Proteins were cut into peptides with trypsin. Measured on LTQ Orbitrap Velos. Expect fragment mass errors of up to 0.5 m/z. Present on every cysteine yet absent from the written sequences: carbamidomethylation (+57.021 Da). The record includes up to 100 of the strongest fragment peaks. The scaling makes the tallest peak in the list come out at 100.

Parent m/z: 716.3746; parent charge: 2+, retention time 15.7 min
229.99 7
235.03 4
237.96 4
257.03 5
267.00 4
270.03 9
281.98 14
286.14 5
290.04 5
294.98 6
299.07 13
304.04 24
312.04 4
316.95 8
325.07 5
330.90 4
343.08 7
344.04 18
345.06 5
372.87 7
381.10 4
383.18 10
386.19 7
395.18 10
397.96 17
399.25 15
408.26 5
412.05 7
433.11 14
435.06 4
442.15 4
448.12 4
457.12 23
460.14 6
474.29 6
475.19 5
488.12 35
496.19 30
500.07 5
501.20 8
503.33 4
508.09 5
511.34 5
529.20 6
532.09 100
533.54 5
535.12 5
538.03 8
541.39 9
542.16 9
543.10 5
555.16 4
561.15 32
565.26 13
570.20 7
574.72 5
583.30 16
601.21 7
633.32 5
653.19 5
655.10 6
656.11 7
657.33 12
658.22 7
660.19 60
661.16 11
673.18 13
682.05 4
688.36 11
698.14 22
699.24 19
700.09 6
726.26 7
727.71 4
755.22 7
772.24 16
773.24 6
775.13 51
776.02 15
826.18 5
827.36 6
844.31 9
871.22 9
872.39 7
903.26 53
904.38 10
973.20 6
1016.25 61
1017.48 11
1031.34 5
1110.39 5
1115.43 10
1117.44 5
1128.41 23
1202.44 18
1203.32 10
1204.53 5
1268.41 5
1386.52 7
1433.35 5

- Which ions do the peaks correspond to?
  304.04 [y2 +ER], 433.11 [y3 +E], 561.15 [y5 +GA], 660.19 [y6 +V], 775.13 [y7 +D], 903.26 [y8 +K], 1016.25 [y9 +L], 1115.43 [y10 +V], 1202.44 [y11 +S], 229.99 [b2 +TQ], 316.95 [b3 +S], 529.20 [b5 +VL], 772.24 [b7 +KD], 871.22 [b8 +V], 1128.41 [b11 +GAE], 299.07 [b3-H2O], 397.96 [b4-H2O], 755.22 [b7-NH3], 1110.39 [b11-H2O], 501.20 [a5], 661.16 [y6 iso1], 773.24 [b7 iso1], 776.02 [y7 iso1], 904.38 [y8 iso1], 1203.32 [y11 iso1]

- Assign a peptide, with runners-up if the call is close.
    TQSVLKDVGAEER, very strong, 99%

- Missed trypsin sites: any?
  Missed sites: 1, after K6.